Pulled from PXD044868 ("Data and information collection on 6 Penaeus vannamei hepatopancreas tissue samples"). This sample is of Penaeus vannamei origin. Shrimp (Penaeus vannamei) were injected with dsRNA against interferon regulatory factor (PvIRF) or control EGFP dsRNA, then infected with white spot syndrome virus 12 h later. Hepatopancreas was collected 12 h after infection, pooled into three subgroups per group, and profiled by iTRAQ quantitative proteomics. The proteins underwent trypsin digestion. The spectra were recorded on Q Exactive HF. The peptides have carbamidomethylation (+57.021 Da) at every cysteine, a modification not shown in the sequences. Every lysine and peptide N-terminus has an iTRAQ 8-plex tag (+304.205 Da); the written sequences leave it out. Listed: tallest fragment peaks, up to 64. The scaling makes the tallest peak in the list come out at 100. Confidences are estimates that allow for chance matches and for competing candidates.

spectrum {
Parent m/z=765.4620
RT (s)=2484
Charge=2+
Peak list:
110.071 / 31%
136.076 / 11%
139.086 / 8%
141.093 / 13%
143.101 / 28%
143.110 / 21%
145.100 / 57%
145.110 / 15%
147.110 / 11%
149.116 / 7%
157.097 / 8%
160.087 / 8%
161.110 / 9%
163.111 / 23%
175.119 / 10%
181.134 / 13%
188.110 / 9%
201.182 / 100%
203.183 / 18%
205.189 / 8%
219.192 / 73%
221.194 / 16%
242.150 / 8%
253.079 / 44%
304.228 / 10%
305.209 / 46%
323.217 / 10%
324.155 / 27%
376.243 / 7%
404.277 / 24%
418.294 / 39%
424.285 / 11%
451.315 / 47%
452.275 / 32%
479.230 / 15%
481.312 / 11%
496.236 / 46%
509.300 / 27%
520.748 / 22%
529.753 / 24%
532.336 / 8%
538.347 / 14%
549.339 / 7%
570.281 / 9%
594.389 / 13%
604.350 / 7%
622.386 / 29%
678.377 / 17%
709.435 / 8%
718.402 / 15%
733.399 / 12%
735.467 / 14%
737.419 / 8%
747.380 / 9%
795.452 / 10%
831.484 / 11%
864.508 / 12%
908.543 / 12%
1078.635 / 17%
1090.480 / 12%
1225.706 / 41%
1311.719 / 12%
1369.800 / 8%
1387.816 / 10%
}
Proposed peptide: FGIIEQSK 0.99
PTMs: only the fixed ones | Formula: C56[13C]14H116N16[15N]2O19 | Intensity explained: 22% | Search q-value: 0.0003
Matched peaks: 305.209 = cleaved tag, 424.285 = a1, 451.315 = y1, 452.275 = b1, 509.300 = b2, 538.347 = y2, 594.389 = a3, 622.386 = b3, 735.467 = b4, 795.452 = y4, 864.508 = b5, 1078.635 = y7